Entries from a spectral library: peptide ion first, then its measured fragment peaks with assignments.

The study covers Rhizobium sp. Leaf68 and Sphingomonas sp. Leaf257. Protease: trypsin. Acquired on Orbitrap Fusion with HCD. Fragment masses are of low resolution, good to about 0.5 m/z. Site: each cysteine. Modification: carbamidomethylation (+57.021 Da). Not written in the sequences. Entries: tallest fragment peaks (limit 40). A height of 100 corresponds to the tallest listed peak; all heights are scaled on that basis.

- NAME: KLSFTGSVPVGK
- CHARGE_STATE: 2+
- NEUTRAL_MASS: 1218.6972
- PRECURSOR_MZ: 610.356
│ mz │ Abundance [%] │ ion │
│ 129.10 │ 99 │ y1-H2O │
│ 130.08 │ 11 │  │
│ 147.13 │ 7 │ y1 │
│ 169.13 │ 7 │  │
│ 186.14 │ 14 │ y2-H2O │
│ 187.15 │ 5 │  │
│ 197.15 │ 15 │  │
│ 204.15 │ 44 │ y2 │
│ 224.16 │ 7 │ b2-H2O │
│ 225.11 │ 7 │ b2-NH3 │
│ 242.22 │ 17 │ b2 │
│ 303.19 │ 8 │ y3 │
│ 329.30 │ 6 │ b3 │
│ 382.28 │ 7 │ y4-H2O │
│ 400.24 │ 100 │ y4 │
│ 401.20 │ 16 │ y4 13C │
│ 499.30 │ 5 │ y5 │
│ 543.28 │ 6 │  │
│ 561.34 │ 8 │  │
│ 577.42 │ 5 │ b5 │
│ 579.32 │ 5 │  │
│ 586.32 │ 6 │ y6 │
│ 593.05 │ 6 │  │
│ 601.53 │ 40 │ prec-H2O++ │
│ 602.34 │ 5 │  │
│ 643.43 │ 17 │ y7 │
│ 644.30 │ 5 │ y7 13C │
│ 721.37 │ 6 │ b7 │
│ 744.48 │ 21 │ y8 │
│ 745.35 │ 7 │ y8 13C │
│ 792.52 │ 5 │ a8 │
│ 802.43 │ 13 │ b8-H2O │
│ 820.52 │ 32 │ b8 │
│ 821.41 │ 7 │ b8 13C │
│ 850.35 │ 6 │  │
│ 891.52 │ 10 │ y9 │
│ 978.56 │ 53 │ y10 │
│ 979.52 │ 15 │ y10 13C │
│ 1016.53 │ 11 │ b10 │
│ 1091.62 │ 18 │ y11 │
Confidence in the match: 99%

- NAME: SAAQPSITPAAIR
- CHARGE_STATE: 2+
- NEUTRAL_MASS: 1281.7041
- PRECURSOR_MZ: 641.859
│ mz │ Abundance [%] │ ion │
│ 131.13 │ 8 │ a2 │
│ 143.05 │ 2 │  │
│ 159.03 │ 23 │ b2 │
│ 173.11 │ 2 │  │
│ 175.06 │ 5 │ y1 │
│ 183.01 │ 3 │  │
│ 185.05 │ 8 │  │
│ 200.06 │ 28 │  │
│ 200.98 │ 2 │  │
│ 230.14 │ 20 │ b3 │
│ 247.08 │ 15 │  │
│ 298.21 │ 2 │  │
│ 299.19 │ 3 │  │
│ 330.12 │ 3 │ a4 │
│ 340.17 │ 3 │ b4-H2O │
│ 358.16 │ 10 │ b4 │
│ 381.21 │ 3 │  │
│ 463.30 │ 21 │ y9++ │
│ 492.29 │ 2 │  │
│ 502.59 │ 2 │  │
│ 510.42 │ 4 │ y5-NH3 │
│ 518.43 │ 14 │ y10-H2O++ │
│ 527.34 │ 18 │ y5 │
│ 528.29 │ 2 │ y5 13C │
│ 545.48 │ 2 │  │
│ 584.31 │ 3 │  │
│ 597.43 │ 2 │  │
│ 610.45 │ 2 │ y6-H2O │
│ 611.55 │ 3 │  │
│ 628.43 │ 19 │ y6 │
│ 629.41 │ 3 │ y6 13C │
│ 741.48 │ 7 │ y7 │
│ 828.60 │ 11 │ y8 │
│ 829.60 │ 2 │ y8 13C │
│ 870.46 │ 3 │  │
│ 881.53 │ 2 │  │
│ 907.41 │ 4 │  │
│ 925.58 │ 100 │ y9 │
│ 926.58 │ 25 │ y9 13C │
│ 1036.65 │ 4 │ y10-NH3 │
Confidence in the match: 99%

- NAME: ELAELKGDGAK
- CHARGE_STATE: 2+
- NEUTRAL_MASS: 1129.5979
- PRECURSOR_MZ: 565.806
│ mz │ Abundance [%] │ ion │
│ 129.13 │ 23 │ y1-H2O │
│ 130.09 │ 15 │  │
│ 136.08 │ 24 │  │
│ 147.11 │ 17 │ y1 │
│ 175.10 │ 7 │  │
│ 197.14 │ 11 │  │
│ 201.06 │ 20 │ y2-NH3 │
│ 215.14 │ 67 │ a2 │
│ 225.07 │ 9 │ b2-H2O │
│ 235.14 │ 22 │  │
│ 236.19 │ 10 │  │
│ 243.10 │ 24 │ b2 │
│ 275.16 │ 36 │ y3 │
│ 296.17 │ 12 │ b3-H2O │
│ 307.73 │ 6 │  │
│ 314.13 │ 10 │ b3 │
│ 344.70 │ 7 │ y7++ │
│ 400.30 │ 15 │ y8-H2O++ │
│ 425.21 │ 17 │ b4-H2O │
│ 426.45 │ 8 │  │
│ 429.32 │ 12 │  │
│ 444.84 │ 56 │ y9++ │
│ 447.26 │ 38 │ y5 │
│ 501.32 │ 18 │ y10++ │
│ 508.98 │ 6 │  │
│ 543.68 │ 7 │  │
│ 548.08 │ 14 │  │
│ 556.79 │ 100 │ prec-H2O++ │
│ 557.43 │ 32 │  │
│ 575.30 │ 33 │ y6 │
│ 614.32 │ 9 │  │
│ 688.42 │ 40 │ y7 │
│ 817.42 │ 21 │ y8 │
│ 818.25 │ 7 │ y8 13C │
│ 838.44 │ 7 │ b8-H2O │
│ 866.37 │ 10 │  │
│ 867.41 │ 19 │  │
│ 868.29 │ 6 │  │
│ 888.53 │ 60 │ y9 │
│ 889.50 │ 12 │ y9 13C │
Confidence in the match: 99%